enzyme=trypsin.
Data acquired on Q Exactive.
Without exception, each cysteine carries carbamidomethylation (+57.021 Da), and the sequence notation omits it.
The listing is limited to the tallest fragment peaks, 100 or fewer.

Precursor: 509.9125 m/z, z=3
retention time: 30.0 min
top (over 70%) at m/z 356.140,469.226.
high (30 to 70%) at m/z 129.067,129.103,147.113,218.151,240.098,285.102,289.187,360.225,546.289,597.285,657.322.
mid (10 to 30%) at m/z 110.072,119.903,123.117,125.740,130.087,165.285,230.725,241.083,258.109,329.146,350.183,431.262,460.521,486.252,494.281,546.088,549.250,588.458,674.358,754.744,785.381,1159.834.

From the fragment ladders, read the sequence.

A neutral mass of 1526.716 Da follows from the precursor at m/z 509.9125 with charge 3+.

y ions read from the C-terminal end; the starting point is water plus a proton (19.018):
y1 147.113: +128.095 = K
y2 218.151: +71.038 = A
y3 289.187: +71.036 = A
y4 360.225: +71.038 = A
y5 431.262: +71.037 = A
y6 546.289: +115.027 = D
MH+ exceeds the last y ion by 981.43, corresponding to an unassigned stretch

b series, N-terminal residue first, counted from a proton (1.007):
b2 285.102: +284.095 = possibly H + M(+15.99)
b3 356.140: +71.038 = A
b4 469.226: +113.086 = L/I
b5 597.285: +128.059 = Q

Across the two ladders, b 597.285 to the complement of y 546.289: 385.16 = an unassigned stretch

The steps fix [284.095]ALQ[385.16]DAAAAK, where a mass stands for residues that they leave open. Each L may be isoleucine.

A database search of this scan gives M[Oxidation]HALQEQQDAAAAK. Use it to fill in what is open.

284.095: M[Oxidation]H, 284.094 by calculation
385.16: EQQ, 385.160 by calculation
Peptide mass: 1526.715 Da (calculated).

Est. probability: 0.99
Assigned peaks:
110.072,imm. H
129.103,y(1)-H2O
130.087,y(1)-NH3
147.113,y(1)
218.151,y(2)
240.098,internal QE-H2O
258.109,internal QE
285.102,b(2)
289.187,y(3)
329.146,internal DAAA
356.140,b(3)
360.225,y(4)
431.262,y(5)
469.226,b(4)
546.289,y(6)
597.285,b(5)
657.322,y(7)-NH3
785.381,y(8)-NH3